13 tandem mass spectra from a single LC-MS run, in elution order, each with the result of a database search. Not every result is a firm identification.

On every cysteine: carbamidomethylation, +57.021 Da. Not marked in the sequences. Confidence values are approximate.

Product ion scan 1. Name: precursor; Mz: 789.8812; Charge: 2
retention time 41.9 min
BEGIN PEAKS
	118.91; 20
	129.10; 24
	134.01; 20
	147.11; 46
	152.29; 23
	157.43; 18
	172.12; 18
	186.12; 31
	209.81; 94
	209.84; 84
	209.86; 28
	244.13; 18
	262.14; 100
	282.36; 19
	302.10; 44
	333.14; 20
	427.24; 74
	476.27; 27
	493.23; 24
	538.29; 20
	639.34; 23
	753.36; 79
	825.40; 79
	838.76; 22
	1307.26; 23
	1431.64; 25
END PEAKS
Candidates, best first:
1) GNRVPNDGEYTLDK isolated at M+1 | probable, 90%
Monoisotopic mass: 1576.7481 Da
Peak identities: y1-H2O+ 129.10; y1+ 147.11; y2-H2O+ 244.13; y2+ 262.14; b4+ 427.24; y4+ 476.27; int(YTLD) 493.23; y5+ 639.34; b7+ 753.36; y7+ 825.40; b13+ 1431.64

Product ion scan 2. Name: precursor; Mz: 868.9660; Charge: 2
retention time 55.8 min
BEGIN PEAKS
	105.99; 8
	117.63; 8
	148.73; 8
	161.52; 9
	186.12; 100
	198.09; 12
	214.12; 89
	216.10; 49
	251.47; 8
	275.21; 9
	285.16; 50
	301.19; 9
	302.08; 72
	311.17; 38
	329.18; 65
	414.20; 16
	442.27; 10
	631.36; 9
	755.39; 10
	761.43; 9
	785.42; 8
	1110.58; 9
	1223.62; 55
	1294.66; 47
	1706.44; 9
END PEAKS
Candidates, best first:
1) NTIIAGGPASVTTYDKK isolated at M+1 | probable, 90%
Monoisotopic mass: 1734.9152 Da
Peak identities: b2-H2O+ 198.09; b2+ 216.10; y2+ 275.21; a3+ 301.19; b3-H2O+ 311.17; b3+ 329.18; b4+ 442.27; y6+ 755.39; y12+ 1223.62; y13+ 1294.66

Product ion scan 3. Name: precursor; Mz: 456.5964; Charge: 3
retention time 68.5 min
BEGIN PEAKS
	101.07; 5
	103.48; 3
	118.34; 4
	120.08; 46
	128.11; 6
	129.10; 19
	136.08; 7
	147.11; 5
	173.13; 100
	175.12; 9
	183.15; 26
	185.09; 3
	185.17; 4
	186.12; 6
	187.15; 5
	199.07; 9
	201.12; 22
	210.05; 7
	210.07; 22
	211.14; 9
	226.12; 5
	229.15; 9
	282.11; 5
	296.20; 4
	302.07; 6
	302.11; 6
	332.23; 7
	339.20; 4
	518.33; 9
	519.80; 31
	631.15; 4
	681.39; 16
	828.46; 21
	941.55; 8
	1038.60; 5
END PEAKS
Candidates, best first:
1) TVGAPLFYSVGKK isolated at M+1 | confident, 99%
Monoisotopic mass: 1365.7656 Da
Peak identities: Imm-F 120.08; y1-H2O+ 129.10; Imm-Y 136.08; y1+ 147.11; a2+ 173.13; int(PL-CO) 183.15; int(GK) 186.12; b2+ 201.12; int(PL) 211.14; int(GAP) 226.12; y3+ 332.23; int(GAPL) 339.20; y5+ 518.33; y9++ 519.80; y6+ 681.39; y7+ 828.46; y8+ 941.55; y9+ 1038.60

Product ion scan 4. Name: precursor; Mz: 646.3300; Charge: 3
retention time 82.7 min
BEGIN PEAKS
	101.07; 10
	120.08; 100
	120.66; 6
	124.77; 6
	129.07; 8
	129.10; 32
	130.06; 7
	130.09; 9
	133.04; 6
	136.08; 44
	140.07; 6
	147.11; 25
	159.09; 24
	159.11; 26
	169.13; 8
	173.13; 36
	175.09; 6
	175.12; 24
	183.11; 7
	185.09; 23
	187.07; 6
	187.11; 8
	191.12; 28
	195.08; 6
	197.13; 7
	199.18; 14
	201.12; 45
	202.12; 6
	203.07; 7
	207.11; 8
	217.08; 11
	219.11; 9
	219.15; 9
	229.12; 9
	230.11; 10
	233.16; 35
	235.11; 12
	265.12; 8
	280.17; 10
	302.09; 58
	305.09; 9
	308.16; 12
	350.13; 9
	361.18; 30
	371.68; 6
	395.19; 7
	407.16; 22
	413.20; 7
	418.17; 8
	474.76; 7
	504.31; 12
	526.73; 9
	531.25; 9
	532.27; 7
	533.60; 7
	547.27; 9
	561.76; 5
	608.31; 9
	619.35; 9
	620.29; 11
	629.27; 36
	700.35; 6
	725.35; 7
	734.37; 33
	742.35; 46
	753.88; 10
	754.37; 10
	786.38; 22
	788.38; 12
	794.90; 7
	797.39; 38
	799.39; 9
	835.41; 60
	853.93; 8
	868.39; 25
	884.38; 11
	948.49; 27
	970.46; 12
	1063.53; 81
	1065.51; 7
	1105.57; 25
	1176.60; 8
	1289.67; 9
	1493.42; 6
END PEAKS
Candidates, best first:
1) QTLSGCLIDLTDDGTAKK isolated at M+1 | confident, 99%
Monoisotopic mass: 1934.9619 Da
Peak identities: a1+ 101.07; y1-H2O+ 129.10; y1-NH3+ 130.09; Imm-C(cam) 133.04; y1+ 147.11; a2+ 202.12; b2+ 230.11; int(SGC) 305.09; b4-NH3+ 413.20; int(LSGC) 418.17; y9++ 474.76; y5+ 504.31; y10++ 532.27; y6+ 619.35; b6-H2O+ 629.27; y13++ 725.35; y7+ 734.37; b7-H2O+ 742.35; y14++ 753.88; y15-H2O++ 788.38; y15++ 797.39; y8+ 835.41; y16++ 853.93; y9+ 948.49; b9-H2O+ 970.46; y10+ 1063.53; y11+ 1176.60; y12+ 1289.67

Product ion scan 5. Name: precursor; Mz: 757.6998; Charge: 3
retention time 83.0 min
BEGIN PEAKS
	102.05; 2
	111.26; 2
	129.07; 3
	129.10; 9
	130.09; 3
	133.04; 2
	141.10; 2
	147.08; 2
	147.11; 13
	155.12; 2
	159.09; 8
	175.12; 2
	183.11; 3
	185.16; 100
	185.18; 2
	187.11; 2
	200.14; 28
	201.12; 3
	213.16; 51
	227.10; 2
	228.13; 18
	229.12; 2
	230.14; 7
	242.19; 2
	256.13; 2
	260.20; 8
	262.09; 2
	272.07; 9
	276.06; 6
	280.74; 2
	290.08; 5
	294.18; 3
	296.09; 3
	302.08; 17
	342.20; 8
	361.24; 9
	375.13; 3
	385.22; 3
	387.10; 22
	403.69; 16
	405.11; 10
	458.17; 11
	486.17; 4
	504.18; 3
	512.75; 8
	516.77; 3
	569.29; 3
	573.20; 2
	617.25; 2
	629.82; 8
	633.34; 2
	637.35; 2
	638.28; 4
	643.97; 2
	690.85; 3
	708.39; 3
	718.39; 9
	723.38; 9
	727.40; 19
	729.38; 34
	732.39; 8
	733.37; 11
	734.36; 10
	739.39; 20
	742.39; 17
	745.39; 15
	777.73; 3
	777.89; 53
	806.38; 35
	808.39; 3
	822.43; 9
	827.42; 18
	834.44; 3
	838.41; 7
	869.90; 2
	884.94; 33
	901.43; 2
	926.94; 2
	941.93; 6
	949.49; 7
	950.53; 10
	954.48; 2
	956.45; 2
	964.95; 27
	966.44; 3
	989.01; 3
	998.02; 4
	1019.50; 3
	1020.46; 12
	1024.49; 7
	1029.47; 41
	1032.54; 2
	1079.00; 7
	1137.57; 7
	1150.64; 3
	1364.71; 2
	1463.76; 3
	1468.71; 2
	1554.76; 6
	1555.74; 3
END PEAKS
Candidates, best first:
1) LVECDVSSDDSIKNAFETIK isolated at M+1 | confident, 99%
Monoisotopic mass: 2269.0784 Da
Peak identities: Imm-E 102.05; y1-H2O+ 129.10; y1-NH3+ 130.09; Imm-C(cam) 133.04; y1+ 147.11; int(SI-H2O) 183.11; a2+ 185.16; int(VS) 187.11; int(SI) 201.12; b2+ 213.16; int(VE) 229.12; y2-H2O+ 242.19; y2+ 260.20; int(EC-CO) 262.09; int(EC-H2O) 272.07; int(CD) 276.06; int(EC) 290.08; b3+ 342.20; y3+ 361.24; int(CDV) 375.13; int(ECD-H2O) 387.10; int(ECD) 405.11; int(VECD) 504.18; b5+ 617.25; y11++ 633.34; y5+ 637.35; y12++ 690.85; y6+ 708.39; y13++ 734.36; y14++ 777.89; y7+ 822.43; y15++ 827.42; y16++ 884.94; y8+ 950.53; y17++ 964.95; y18-H2O++ 1020.46; y18++ 1029.47; y19++ 1079.00; y10+ 1150.64; y14+ 1554.76

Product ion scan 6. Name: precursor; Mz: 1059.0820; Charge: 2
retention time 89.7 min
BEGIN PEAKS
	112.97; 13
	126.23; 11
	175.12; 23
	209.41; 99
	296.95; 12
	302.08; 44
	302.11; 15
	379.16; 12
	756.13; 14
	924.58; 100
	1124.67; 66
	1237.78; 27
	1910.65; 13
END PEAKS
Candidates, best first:
1) EIYNMEVISIPTNKPVLR isolated at M+1 | possible, 60%
Peak identities: y1+ 175.12; y8+ 924.58; y10+ 1124.67; y11+ 1237.78

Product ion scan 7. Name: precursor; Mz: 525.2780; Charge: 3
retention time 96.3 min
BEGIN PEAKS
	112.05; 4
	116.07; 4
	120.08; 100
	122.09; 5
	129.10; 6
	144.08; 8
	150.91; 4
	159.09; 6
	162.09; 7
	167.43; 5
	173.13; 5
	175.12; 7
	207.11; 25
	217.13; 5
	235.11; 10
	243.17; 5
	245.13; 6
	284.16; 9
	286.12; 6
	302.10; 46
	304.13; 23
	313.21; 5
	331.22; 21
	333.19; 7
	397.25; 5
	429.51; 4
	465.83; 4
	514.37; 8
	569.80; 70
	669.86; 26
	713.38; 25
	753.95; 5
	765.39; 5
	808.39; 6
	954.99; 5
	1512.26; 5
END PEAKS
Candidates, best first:
1) FSSIPFISFTDRR isolated at M+1 | probable, 90%
Monoisotopic mass: 1571.8096 Da
Peak identities: Imm-F 120.08; y1+ 175.12; a2+ 207.11; int(PF-CO) 217.13; b2+ 235.11; int(PF) 245.13; b3-H2O+ 304.13; y2-H2O+ 313.21; y2+ 331.22; y9++ 569.80; y11++ 669.86; y12++ 713.38

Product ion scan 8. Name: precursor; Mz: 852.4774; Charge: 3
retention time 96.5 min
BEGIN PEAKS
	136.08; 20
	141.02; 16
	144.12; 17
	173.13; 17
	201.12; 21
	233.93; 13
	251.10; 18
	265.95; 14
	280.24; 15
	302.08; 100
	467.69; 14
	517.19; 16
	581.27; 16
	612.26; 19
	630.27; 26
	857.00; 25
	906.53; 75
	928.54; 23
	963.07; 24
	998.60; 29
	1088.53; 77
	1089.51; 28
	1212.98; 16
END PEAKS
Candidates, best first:
1) LSGDDAAIVGGIATLSGKPVTVIGTNK isolated at M+1 | possible, 60%
Peak identities: a2+ 173.13; b2+ 201.12; b7-H2O+ 612.26; b7+ 630.27; y18++ 857.00; y19++ 906.53; y9+ 928.54; y20++ 963.07; y21++ 998.60

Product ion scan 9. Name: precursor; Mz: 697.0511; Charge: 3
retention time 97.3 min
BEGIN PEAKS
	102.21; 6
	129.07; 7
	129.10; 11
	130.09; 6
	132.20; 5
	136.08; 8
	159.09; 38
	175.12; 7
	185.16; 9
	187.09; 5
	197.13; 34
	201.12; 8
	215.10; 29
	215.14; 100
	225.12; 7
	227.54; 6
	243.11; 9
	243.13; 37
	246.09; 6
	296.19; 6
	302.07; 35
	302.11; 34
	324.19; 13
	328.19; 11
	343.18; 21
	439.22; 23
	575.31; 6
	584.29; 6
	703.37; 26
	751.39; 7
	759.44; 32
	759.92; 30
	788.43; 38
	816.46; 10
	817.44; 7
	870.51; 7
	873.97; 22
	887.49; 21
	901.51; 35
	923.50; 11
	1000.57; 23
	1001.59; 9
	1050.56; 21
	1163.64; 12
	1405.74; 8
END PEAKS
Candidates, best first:
1) EIVDILNQYVIGQEQAKK isolated at M+1 | confident, 99%
Monoisotopic mass: 2087.1263 Da
Peak identities: y1-H2O+ 129.10; y1-NH3+ 130.09; Imm-Y 136.08; int(VD) 215.10; a2+ 215.14; b2-H2O+ 225.12; int(NQ) 243.11; b2+ 243.13; b3-H2O+ 324.19; int(IVD) 328.19; b4-H2O+ 439.22; y12++ 703.37; y13++ 759.92; y7+ 788.43; y14++ 816.46; y15++ 873.97; y8+ 901.51; y16++ 923.50; y9+ 1000.57; y10+ 1163.64; y12+ 1405.74

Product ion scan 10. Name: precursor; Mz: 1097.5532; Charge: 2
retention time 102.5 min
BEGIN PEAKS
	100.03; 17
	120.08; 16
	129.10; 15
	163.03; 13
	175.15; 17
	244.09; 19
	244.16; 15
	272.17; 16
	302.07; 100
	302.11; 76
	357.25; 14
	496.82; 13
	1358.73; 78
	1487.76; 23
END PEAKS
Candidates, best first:
1) AMNEFIEPDNVSVYQVLPK isolated at M+1 | possible, 60%
Peak identities: Imm-F 120.08; y1-H2O+ 129.10; y2+ 244.16; y3+ 357.25; y12+ 1358.73; y13+ 1487.76

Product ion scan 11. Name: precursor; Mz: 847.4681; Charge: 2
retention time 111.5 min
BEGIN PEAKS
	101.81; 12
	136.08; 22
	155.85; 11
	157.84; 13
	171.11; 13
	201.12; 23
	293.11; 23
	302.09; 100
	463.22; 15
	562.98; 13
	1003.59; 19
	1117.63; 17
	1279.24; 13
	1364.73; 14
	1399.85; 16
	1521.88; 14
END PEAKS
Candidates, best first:
1) AVYEINGPIDLTFLK isolated at M+1 | probable, 90%
Monoisotopic mass: 1691.9134 Da
Peak identities: Imm-Y 136.08; b2+ 171.11; b4+ 463.22; y9+ 1003.59; y10+ 1117.63

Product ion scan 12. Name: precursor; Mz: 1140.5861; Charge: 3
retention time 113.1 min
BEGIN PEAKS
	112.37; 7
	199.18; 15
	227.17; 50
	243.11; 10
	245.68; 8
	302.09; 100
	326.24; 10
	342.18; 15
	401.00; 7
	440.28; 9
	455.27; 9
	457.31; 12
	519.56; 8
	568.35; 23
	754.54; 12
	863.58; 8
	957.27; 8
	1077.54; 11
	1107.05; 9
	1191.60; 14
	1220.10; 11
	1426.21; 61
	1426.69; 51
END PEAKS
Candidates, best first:
1) ILVNQPDSLGGIGDIYSDALRPSMTLGTGSWGK isolated at M+1 | possible, 60%
Peak identities: a2+ 199.18; b2+ 227.17; int(NQ) 243.11; b3+ 326.24; b4+ 440.28; b5+ 568.35; b11-NH3+ 1077.54; b23++ 1191.60; y24++ 1220.10; y28++ 1426.21

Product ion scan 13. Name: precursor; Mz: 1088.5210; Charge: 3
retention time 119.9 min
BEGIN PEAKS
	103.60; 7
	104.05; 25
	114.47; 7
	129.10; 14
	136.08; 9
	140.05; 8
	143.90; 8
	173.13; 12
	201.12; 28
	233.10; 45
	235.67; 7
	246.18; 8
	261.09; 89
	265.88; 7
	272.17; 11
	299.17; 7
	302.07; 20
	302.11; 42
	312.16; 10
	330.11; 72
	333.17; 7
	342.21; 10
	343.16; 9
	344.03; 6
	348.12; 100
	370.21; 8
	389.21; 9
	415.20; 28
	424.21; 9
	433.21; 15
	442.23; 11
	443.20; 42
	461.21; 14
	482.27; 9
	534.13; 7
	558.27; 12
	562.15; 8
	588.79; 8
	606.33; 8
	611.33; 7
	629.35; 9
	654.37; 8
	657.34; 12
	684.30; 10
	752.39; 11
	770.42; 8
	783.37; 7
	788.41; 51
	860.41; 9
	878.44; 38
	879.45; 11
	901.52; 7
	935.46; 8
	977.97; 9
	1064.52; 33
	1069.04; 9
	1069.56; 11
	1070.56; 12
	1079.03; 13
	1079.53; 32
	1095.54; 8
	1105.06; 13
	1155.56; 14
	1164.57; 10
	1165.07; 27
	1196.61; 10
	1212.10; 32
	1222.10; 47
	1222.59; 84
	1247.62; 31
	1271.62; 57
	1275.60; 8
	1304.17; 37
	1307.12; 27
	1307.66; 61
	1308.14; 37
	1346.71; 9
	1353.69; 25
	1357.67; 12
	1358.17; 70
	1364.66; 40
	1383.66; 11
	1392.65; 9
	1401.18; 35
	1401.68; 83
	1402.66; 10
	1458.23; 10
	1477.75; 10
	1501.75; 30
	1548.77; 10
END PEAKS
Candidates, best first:
1) MESLSTAVDSLSSLMATSDKLTDSNAQTMVK isolated at M+2 | probable, 90%
Monoisotopic mass: 3260.5462 Da
Peak identities: Imm-M 104.05; y1-H2O+ 129.10; a2+ 233.10; y2+ 246.18; b2+ 261.09; b3-H2O+ 330.11; b3+ 348.12; a4+ 433.21; b4-H2O+ 443.20; b4+ 461.21; y5+ 606.33; y8+ 878.44; y20++ 1064.52; y22-H2O++ 1155.56; y22++ 1164.57; y22++ iso1 1165.07; y23++ 1222.10; y23++ iso1 1222.59; y24++ 1271.62; y25++ 1307.12; y26++ 1357.67; y26++ iso1 1358.17; b27-H2O++ 1383.66; b27++ 1392.65; y27++ 1401.18; y27++ iso1 1401.68

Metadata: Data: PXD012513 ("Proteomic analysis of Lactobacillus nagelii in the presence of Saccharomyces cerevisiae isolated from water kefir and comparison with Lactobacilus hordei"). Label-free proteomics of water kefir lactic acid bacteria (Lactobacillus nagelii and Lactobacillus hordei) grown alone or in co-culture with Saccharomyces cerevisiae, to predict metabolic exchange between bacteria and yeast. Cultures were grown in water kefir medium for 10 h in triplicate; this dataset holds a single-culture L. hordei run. Sample conditions: organism: Liquorilactobacillus hordei; strain: TMW 1.1822; material: whole culture cells; treatment: none (single culture); time: 10 hour; medium: water kefir medium. Digestion of the proteins employed trypsin. Spectra were acquired by HCD fragmentation; the instrument was Q Exactive HF.